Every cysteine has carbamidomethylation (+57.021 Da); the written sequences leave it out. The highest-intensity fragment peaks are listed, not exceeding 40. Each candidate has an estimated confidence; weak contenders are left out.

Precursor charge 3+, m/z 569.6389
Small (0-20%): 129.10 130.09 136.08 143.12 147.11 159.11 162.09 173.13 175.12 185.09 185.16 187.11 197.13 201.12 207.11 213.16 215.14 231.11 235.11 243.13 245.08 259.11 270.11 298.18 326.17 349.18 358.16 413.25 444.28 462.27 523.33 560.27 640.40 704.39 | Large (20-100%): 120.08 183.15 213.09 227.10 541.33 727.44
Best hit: FSPDIFSSVSVPPSLK (probable, 90%)
Modifications: none
Chemical formula: C80H123N17O24
Calculated monoisotopic mass: 1705.8927 Da
Mass error: +1.3 ppm
Share of listed intensity explained: 67%
Bonds covered: 7 of 15
Organism: Homo sapiens
Neutral mass: 1705.895 Da
Order not shown by the fragments: F1-S2, P3-I5, F6-V9, P13-L15
Fragment annotation: 120.08 [imm F], 129.10 [y1-H2O], 130.09 [y1-NH3], 147.11 [y1], 159.11 [internal-SV-CO], 173.13 [internal-SL-CO], 185.09 [internal-SP], 187.11 [internal-SV], 197.13 [internal-VP], 201.12 [internal-SL], 207.11 [a2], 213.09 [internal-PD], 235.11 [b2], 298.18 [internal-PSL], 326.17 [internal-PDI], 444.28 [y4], 523.33 [y5-H2O], 541.33 [y5], 560.27 [b5], 640.40 [y6], 727.44 [y7]

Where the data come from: Sample from Homo sapiens. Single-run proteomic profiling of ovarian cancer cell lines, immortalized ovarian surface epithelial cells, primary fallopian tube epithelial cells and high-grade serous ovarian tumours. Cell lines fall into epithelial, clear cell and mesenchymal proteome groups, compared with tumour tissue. Digestion enzyme: trypsin. The fragmentation method was HCD.